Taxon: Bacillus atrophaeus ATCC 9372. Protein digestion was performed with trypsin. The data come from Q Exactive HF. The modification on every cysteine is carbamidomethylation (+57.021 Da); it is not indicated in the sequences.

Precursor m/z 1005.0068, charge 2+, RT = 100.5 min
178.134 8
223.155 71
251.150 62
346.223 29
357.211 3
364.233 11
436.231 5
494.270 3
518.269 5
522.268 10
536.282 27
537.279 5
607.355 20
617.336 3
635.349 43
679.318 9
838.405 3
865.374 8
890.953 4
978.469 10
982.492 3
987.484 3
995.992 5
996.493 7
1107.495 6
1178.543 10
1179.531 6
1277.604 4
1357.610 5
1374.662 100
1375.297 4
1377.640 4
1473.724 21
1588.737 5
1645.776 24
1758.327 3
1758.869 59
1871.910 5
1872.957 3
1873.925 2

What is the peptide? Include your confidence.
HILGDVPVAELGENEFNR (near certain)

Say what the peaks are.
436.23 y_3, 679.32 y_5, 865.37 y_7, 978.47 y_8, 1107.50 y_9, 1178.54 y_10, 1277.60 y_11, 1374.66 y_12, 1473.72 y_13, 1588.74 y_14, 1645.78 y_15, 1758.87 y_16, 251.15 b_2, 364.23 b_3, 536.28 b_5, 635.35 b_6, 346.22 b_3-H2O, 518.27 b_5-H2O, 617.34 b_6-H2O, 223.16 a_2, 607.36 a_6, 995.99 precursor-H2O 2+, 996.49 precursor-NH3 2+

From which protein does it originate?
AppA (BATR1942_03325, A0ABM5LVI0), residues 184 to 201.